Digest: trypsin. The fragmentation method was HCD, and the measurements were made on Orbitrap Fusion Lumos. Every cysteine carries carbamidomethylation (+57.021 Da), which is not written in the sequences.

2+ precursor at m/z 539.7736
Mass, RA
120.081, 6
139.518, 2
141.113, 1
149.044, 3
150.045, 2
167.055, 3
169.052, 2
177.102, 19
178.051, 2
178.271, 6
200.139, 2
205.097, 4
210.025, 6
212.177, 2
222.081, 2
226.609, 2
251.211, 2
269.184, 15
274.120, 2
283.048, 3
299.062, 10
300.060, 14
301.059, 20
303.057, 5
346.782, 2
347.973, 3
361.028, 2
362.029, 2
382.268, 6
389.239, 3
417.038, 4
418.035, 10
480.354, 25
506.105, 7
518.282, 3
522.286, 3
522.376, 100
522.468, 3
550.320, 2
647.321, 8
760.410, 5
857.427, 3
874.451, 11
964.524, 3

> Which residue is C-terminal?
Lysine, written K.

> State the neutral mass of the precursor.
1077.533 Da = 2 × (m/z − 1.00728).

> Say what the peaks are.
120.081: immonium F; 177.102: a2; 205.097: b2; 389.239: y3; 518.282: y4; 647.321: y5; 760.410: y6; 857.427: y7-NH3; 874.451: y7

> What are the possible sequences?
1) GFNLEELEK - 99%